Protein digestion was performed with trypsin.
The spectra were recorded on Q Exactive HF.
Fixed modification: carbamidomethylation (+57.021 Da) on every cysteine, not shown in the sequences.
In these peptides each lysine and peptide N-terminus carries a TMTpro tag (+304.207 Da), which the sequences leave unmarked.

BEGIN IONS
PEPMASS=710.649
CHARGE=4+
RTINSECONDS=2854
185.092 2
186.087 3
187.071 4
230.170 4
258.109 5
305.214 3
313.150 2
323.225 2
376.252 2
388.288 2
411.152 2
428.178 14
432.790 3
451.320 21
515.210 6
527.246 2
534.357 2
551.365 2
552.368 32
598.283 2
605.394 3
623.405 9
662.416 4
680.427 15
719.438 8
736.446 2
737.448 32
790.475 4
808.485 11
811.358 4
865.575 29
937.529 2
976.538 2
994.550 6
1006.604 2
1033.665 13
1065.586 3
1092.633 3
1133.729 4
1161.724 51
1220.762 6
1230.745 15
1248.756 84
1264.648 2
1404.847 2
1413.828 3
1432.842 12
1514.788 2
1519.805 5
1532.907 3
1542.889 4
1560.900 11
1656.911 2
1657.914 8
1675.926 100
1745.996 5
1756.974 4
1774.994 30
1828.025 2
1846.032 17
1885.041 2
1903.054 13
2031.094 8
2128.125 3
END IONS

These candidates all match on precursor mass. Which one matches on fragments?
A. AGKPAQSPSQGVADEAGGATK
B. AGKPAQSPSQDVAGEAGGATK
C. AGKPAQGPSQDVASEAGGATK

B, i.e. AGKPAQSPSQDVAGEAGGATK. Matched b and y fragment ions: 15 for A, 20 for B and 12 for C.

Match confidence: 0.99
Peaks accounted for: y1 +K 451.32, y2 +T 552.37, y3 +A 623.41, y4 +G 680.43, y5 +G 737.45, y6 +A 808.49, y7 +E 937.53, y8 +G 994.55, y9 +A 1065.59, b1 +A 376.25, b3 +GK 865.58, b5 +PA 1033.67, b6 +Q 1161.72, b7 +S 1248.76, b9 +PS 1432.84, b10 +Q 1560.90, b11 +D 1675.93, b12 +V 1774.99, b13 +A 1846.03, b14 +G 1903.05, y2-H2O 534.36, y3-H2O 605.39, y4-H2O 662.42, y5-H2O 719.44, y6-H2O 790.48, y8-H2O 976.54, b7-H2O 1230.75, b10-H2O 1542.89, b11-H2O 1657.91, b12-H2O 1756.97, b13-H2O 1828.03, b14-H2O 1885.04, a6 1133.73, a7 1220.76, a9 1404.85, a10 1532.91, int(SP) 185.09, int(AGG) 186.09, int(GE) 187.07, int(AGE) 258.11, int(QSP) 313.15, int(PSQD) 428.18, int(PSQDV) 527.25, int(PSQDVA) 598.28, cleaved tag 305.21